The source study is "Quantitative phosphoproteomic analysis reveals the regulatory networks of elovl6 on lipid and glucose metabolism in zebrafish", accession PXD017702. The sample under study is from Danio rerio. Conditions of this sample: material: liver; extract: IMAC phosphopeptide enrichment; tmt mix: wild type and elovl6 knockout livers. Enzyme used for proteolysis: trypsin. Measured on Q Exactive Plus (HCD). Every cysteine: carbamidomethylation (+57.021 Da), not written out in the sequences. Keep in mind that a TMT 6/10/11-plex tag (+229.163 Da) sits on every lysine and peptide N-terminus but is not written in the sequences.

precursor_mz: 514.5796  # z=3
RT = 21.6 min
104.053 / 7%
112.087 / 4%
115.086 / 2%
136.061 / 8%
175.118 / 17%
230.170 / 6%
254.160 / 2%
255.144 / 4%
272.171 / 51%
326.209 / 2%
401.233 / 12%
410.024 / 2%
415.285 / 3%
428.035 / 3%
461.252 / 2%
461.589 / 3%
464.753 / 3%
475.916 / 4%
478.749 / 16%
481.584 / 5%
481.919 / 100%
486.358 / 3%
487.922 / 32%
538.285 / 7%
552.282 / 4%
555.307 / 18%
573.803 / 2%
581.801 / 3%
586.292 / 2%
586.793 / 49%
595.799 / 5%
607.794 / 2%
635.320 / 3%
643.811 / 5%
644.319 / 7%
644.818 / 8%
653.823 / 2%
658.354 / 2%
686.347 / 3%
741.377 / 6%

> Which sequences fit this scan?
- GGGPGMGGRFS[Phospho]PR | 99%

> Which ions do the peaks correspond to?
104.053 [imm. M]; 112.087 [imm. R-NH3]; 175.118 [y_1]; 230.170 [whole tag]; 254.160 [y_2-H2O]; 255.144 [y_2-NH3]; 272.171 [y_2]; 401.233 [b_3]; 478.749 [b_9++]; 481.919 [precursor-H3PO4+++]; 552.282 [b_10++]; 555.307 [b_5]; 586.793 [b_11-H3PO4++]; 635.320 [b_12-H3PO4++]; 658.354 [a_6]; 686.347 [b_6]

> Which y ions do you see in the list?
y1 and y2.

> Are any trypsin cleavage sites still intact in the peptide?
Uncut after R9; total 1.

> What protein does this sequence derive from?
Serine/arginine-rich splicing factor 5 (srsf5a, Q6TGT9), residues 79 to 91.